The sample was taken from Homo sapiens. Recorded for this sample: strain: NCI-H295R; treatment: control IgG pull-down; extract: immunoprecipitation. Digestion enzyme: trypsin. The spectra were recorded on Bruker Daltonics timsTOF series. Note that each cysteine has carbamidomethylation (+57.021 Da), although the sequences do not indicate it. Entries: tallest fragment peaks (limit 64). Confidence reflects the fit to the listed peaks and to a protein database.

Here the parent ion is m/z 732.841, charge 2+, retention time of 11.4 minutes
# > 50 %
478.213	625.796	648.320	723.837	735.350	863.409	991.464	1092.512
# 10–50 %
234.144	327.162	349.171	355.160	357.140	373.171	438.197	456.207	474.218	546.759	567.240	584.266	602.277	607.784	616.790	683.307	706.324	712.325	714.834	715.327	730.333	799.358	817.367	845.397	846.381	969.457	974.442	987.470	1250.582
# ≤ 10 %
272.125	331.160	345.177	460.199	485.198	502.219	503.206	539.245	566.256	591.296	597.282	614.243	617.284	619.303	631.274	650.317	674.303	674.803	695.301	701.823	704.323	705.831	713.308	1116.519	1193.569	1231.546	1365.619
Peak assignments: y2 = 234.144 | b3 = 272.125 | y3-H2O = 331.160 | a4 = 345.177 | y3 = 349.171 | b4-H2O = 355.160 | b4 = 373.171 | b5-H2O = 456.207 | y4-H2O = 460.199 | b5 = 474.218 | y4 = 478.213 | y10++ = 546.759 | b6-H2O = 584.266 | y5 = 591.296 | y11++ = 597.282 | b6 = 602.277 | y12-H2O++ = 616.790 | y12-NH3++ = 617.284 | y12++ = 625.796 | y6 = 648.320 | y13-H2O++ = 674.303 | y13-NH3++ = 674.803 | y13++ = 683.307 | b7-H2O = 712.325 | b7-NH3 = 713.308 | precursor-H2O++ = 723.837 | b7 = 730.333 | y7 = 735.350 | b8-H2O = 799.358 | b8 = 817.367 | y8-H2O = 845.397 | y8-NH3 = 846.381 | y8 = 863.409 | b10-H2O = 969.457 | y9-NH3 = 974.442 | b10 = 987.470 | y9 = 991.464 | y10 = 1092.512 | b11 = 1116.519 | y11 = 1193.569 | b12 = 1231.546 | y12 = 1250.582 | y13 = 1365.619
Likeliest peptide: VDGTTQQSGIEN[Deamidated]SK
Assignment confidence: almost certain, 99%
Formula: C58H97N17O27
Monoisotopic mass: 1463.6740 Da
Matched intensity: 83%
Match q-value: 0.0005
Neutral mass: 1463.667 Da
Residues the ladder does not order: S13-K14